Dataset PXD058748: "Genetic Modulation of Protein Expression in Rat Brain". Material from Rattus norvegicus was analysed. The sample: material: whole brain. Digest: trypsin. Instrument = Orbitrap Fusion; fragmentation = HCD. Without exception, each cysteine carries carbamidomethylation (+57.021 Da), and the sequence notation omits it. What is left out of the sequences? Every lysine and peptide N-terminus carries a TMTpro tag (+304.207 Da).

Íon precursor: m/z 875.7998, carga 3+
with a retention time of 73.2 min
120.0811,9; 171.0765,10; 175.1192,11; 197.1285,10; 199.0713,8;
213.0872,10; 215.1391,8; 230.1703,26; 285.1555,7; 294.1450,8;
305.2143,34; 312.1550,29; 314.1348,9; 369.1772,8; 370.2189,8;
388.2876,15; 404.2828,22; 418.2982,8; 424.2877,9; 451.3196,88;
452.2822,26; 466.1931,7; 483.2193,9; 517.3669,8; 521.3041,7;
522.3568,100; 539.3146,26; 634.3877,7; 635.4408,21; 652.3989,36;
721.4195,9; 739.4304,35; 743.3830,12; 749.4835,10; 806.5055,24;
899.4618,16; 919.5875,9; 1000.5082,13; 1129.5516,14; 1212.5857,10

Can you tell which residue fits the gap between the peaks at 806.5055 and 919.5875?
A gap of 113.0820 fits leucine or isoleucine (L/I), residue mass 113.0841.

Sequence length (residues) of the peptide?
18 residues.

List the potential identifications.
FSLSCTETLM[+15.9949]SELGNIAK
Conf.: confident, 99%

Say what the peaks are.
120.08  imm(F)
197.13  internal-TL-H2O
215.14  internal-TL
285.16  internal-LGN
305.21  whole tag
424.29  a(1)
451.32  y(1)
452.28  b(1)
521.30  b(2)-H2O
522.36  y(2)
539.31  b(2)
634.39  b(3)-H2O
635.44  y(3)
652.40  b(3)
721.42  b(4)-H2O
739.43  b(4)
749.48  y(4)
806.51  y(5)
899.46  b(5)
919.59  y(6)
1000.51  b(6)
1129.55  b(7)
1212.59  b(8)-H2O

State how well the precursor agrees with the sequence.
Calculated m/z: 875.7968; error: +3.4 ppm.

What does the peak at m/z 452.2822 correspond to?
The peak at m/z 452.2822 comes from b(1), that is, the first residue (F), charge 1+.